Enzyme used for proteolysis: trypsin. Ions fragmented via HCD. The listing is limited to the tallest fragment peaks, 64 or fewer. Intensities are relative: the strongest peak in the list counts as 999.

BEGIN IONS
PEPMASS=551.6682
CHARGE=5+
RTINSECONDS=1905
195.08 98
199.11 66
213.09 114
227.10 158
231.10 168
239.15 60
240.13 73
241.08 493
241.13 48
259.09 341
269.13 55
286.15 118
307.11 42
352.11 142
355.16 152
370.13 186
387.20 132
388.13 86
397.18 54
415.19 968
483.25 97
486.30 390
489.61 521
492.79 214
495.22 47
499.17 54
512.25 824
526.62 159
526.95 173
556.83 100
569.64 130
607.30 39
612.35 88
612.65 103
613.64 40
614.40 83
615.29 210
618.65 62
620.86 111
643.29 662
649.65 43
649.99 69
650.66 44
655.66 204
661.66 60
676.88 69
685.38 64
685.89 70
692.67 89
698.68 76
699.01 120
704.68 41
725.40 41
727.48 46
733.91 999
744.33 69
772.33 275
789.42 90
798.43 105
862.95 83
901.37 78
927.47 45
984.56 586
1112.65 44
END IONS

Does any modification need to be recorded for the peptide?
Yes - carbamidomethylation on C16.

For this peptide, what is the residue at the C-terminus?
R (arginine).

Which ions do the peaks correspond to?
486.30 -> y4, 614.40 -> y5, 727.48 -> y6, 984.56 -> y8, 492.79 -> y8(2+), 1112.65 -> y9, 556.83 -> y9(2+), 620.86 -> y10(2+), 685.38 -> y11(2+), 733.91 -> y12(2+), 489.61 -> y12(3+), 798.43 -> y13(2+), 862.95 -> y14(2+), 927.47 -> y15(2+), 618.65 -> y15(3+), 661.66 -> y16(3+), 704.68 -> y17(3+), 286.15 -> b2, 415.19 -> b3, 512.25 -> b4, 643.29 -> b5, 772.33 -> b6, 901.37 -> b7, 612.35 -> y10-NH3(2+), 725.40 -> y12-NH3(2+), 789.42 -> y13-H2O(2+), 397.18 -> b3-H2O, 495.22 -> b4-NH3, 387.20 -> a3, 615.29 -> a5, 199.11 -> int PT, 227.10 -> int EP, 231.10 -> int EE-CO, 241.08 -> int EE-H2O, 259.09 -> int EE, 355.16 -> int PEQ, 370.13 -> int EEE-H2O, 388.13 -> int EEE, 483.25 -> int PEQK, 685.89 -> y11(2+) M+1

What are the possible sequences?
REEPMEEEEEPEQKPC[Carbamidomethyl]LKPTLR
Chance of being right: 0.99
Alternative assignments: -

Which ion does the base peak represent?
m/z 733.91 represents y12(2+), namely the last 12 residues (PEQKPCLKPTLR), charge 2+.

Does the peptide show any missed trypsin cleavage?
Total missed: 1 (after R1).

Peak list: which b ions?
b2, b3, b4, b5, b6 and b7.

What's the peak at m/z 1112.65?
You are looking at y9 at m/z 1112.65, which corresponds to the last 9 residues (KPCLKPTLR), charge 1+.